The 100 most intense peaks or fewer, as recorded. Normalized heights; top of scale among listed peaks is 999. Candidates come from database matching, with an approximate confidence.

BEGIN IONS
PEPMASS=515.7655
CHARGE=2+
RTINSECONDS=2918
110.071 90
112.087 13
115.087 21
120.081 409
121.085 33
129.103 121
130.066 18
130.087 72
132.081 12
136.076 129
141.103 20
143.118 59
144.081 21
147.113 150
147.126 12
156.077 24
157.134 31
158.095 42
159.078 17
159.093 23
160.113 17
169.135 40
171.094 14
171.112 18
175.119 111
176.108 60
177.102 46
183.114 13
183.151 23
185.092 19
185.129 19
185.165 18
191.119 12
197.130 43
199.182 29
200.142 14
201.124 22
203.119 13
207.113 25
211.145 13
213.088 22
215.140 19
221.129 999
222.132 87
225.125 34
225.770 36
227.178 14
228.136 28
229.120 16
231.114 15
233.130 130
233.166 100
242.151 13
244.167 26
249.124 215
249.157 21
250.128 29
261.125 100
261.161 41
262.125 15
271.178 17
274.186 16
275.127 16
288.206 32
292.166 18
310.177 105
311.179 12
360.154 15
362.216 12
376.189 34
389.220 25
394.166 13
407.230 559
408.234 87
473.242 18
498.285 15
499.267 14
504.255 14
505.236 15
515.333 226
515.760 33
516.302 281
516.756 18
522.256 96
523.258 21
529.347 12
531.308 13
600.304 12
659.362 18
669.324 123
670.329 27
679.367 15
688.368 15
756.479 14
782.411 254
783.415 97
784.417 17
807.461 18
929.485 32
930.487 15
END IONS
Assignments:
221.129 a2+
407.230 y3+
120.081 Imm-F
782.411 y6+
249.124 b2+
147.113 y1+
233.130 internal-PY-CO
136.076 Imm-Y
669.324 y5+
129.103 y1-H2O+
310.177 y2+
261.125 internal-PY
233.166 internal-FL-CO
783.415 y6+ M+1
522.256 y4+
222.132 a2+ M+1
408.234 y3+ M+1
130.087 y1-NH3+
261.161 internal-FL
376.189 internal-LFD
121.085 Imm-F M+1
929.485 y7+
250.128 b2+ M+1
670.329 y5+ M+1
389.220 y3-H2O+
213.088 internal-DP
523.258 internal-FLFD
185.092 internal-DP-CO
292.166 y2-H2O+
473.242 internal-LFDP
784.417 y6+ M+2
930.487 y7+ M+1
360.154 internal-FDP
231.114 b2-H2O+
505.236 y4-NH3+
311.179 y2+ M+1
Candidate: TFLFDPYK, probability 99%
Modified residues: none
Molecular formula: C52H71N9O13
Monoisotopic mass: 1029.5171 Da
Mass error: -0.7 ppm
Matched intensity: 68%
Observed mass: 1029.516 Da

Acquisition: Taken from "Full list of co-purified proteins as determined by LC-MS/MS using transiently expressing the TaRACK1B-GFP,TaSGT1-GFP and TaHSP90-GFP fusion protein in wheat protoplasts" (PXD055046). Derived from Triticum aestivum. Experimental condition: material: protoplasts; genotype: transient expression of TaSGT1-GFP; treatment: bait TaSGT1-GFP; time: 16 h after transfection; extract: immunoprecipitation eluate. Peptides were generated by digestion with trypsin. These are HCD spectra.